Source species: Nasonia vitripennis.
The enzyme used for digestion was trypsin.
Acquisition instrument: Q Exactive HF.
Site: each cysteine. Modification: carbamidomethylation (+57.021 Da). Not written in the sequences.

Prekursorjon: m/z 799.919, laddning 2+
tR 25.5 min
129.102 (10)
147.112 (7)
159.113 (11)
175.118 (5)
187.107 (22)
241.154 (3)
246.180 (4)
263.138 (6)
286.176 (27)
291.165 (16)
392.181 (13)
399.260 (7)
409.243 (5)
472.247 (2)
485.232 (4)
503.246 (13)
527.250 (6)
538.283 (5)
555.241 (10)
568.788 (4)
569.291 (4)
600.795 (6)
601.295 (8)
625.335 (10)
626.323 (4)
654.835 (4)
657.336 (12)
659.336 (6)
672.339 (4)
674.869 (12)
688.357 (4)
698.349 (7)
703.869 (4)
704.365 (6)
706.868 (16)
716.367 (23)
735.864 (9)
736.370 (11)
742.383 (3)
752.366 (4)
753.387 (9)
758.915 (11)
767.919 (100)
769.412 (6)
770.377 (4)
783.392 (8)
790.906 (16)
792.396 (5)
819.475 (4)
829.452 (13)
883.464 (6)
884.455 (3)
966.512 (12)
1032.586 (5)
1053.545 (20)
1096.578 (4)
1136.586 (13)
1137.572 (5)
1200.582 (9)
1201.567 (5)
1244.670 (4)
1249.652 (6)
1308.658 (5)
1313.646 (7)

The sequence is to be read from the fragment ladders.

Neutral precursor mass: 1597.823 Da, from m/z 799.919 at charge 2+.

y series from the C-terminal end, starting value H2O + H+ (19.018):
y1 147.112: +128.094 = K
y3 291.165: +144.053 = a gap (could be G + S, in either order)
y5 503.246: +212.081 = a gap (could be D + P, in either order)
y6 659.336: +156.090 = R
y7 716.367: +57.031 = G
y8 829.452: +113.085 = L/I
y9 966.512: +137.060 = H
y10 1053.545: +87.033 = S
y11 1200.582: +147.037 = M(+15.99)
y12 1313.646: +113.064 = L/I
End of the y ladder to MH+: 285.18 = a gap, not read here

From a start of one proton (1.007), the b ions read from the N-terminal end:
b2 187.107: +186.100 = a gap (could be S + V, in either order)
b3 286.176: +99.069 = V
b4 399.260: +113.084 = L/I
b? 770.377: +371.117 = a gap, not read here
b? 883.464: +113.087 = L/I
b? 1096.578: +213.114 = a gap (could be G + R, or N + V, in either order)
b? 1308.658: +212.080 = a gap (could be D + P, in either order)
Subtracting water and the last b ion from MH+: 272.16 = a gap, not read here

What the steps support is <186.100>VLM(+15.99)SHLGR<212.080><144.053>K; they leave the rest open. Mass does not tell L from I, so L stands for either.

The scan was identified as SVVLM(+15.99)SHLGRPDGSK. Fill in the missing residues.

- SV: calculated 186.100, observed 186.100
- PD: calculated 212.080, observed 212.080
- GS: calculated 144.053, observed 144.053
Its calculated mass is 1597.825 Da, and the precursor gives 1597.823.

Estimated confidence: confident
Labelled peaks:
- 129.102: y1-H2O
- 147.112: y1
- 159.113: a2
- 187.107: b2
- 286.176: b3
- 291.165: y3
- 399.260: b4
- 485.232: y5-H2O
- 503.246: y5
- 600.795: y11++
- 601.295: y11++ isotope
- 625.335: y12-CH4SO++
- 654.835: b12++
- 657.336: y12++
- 659.336: y6
- 674.869: y13-CH4SO++
- 698.349: y7-H2O
- 706.868: y13++
- 716.367: y7
- 752.366: b7-H2O
- 767.919: prec-CH4SO++
- 770.377: b7
- 790.906: prec-H2O++
- 819.475: b8-CH4SO
- 829.452: y8
- 883.464: b8
- 966.512: y9
- 1032.586: b10-CH4SO
- 1053.545: y10
- 1096.578: b10
- 1136.586: y11-CH4SO
- 1200.582: y11
- 1244.670: b12-CH4SO
- 1308.658: b12
- 1313.646: y12